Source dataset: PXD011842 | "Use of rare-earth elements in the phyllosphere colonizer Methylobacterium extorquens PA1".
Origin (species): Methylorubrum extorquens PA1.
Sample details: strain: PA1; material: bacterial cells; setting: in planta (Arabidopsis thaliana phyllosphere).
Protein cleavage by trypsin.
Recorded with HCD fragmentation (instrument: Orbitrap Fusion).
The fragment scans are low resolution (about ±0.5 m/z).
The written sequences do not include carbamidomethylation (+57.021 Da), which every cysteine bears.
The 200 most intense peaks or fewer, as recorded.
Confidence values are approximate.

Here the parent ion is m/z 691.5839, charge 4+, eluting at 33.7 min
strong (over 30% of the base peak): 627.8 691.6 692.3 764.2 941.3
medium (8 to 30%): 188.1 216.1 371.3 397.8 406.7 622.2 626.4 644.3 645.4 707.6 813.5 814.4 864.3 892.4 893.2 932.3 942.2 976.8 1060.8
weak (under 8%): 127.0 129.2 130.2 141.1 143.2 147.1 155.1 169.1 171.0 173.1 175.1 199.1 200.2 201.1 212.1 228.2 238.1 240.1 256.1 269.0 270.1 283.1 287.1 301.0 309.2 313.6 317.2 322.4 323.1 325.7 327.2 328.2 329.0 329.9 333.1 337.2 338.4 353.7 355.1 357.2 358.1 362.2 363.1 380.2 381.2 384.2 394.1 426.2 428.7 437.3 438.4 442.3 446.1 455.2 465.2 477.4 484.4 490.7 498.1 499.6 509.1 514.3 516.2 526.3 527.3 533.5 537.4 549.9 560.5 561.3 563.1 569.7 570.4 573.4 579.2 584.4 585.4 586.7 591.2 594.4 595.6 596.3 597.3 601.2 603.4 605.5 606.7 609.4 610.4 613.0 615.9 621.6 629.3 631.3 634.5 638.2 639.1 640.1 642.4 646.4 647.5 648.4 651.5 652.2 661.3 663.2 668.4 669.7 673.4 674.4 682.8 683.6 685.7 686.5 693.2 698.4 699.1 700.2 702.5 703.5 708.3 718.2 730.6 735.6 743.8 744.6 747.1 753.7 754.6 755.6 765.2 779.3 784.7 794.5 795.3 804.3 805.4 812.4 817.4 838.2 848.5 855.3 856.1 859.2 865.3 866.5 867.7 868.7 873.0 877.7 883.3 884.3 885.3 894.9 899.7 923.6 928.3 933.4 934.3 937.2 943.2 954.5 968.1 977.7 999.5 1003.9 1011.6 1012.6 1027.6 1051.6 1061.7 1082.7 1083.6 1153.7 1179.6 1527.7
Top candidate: NTAGGDQPAAPGTVGAMNAAGHDQKLGEK
P(correct): 0.99
Mods: none
Calculated mass: 2762.3042 Da
Error: +0.8 ppm
Bonds covered: 16 of 28
Species: Methylorubrum extorquens
Residues the ladder does not order: N1-T2, G4-Q7, G15-N18, G21-H22, Q24-E28
Ions assigned: 147.1 y1 +K, 702.5 y6, 817.4 y7 +D, 1011.6 y9 +GH, 1082.7 y10 +A, 1153.7 y11 +A, 764.2 y15^2, 813.5 y16^2 +V, 864.3 y17^2 +T, 892.4 y18^2 +G, 941.3 y19^2 +P, 627.8 y19^3, 976.8 y20^2 +A, 1060.8 y22^2 +PA, 707.6 y22^3, 216.1 b2 +NT, 287.1 b3 +A, 644.3 b7, 371.3 b8^2 +P, 812.4 b9 +A, 406.7 b9^2, 626.4 b7-H2O, 188.1 a2, 932.3 y19-H2O^2 or y19-NH3^2, 703.5 y6 13C, 1083.6 y10 13C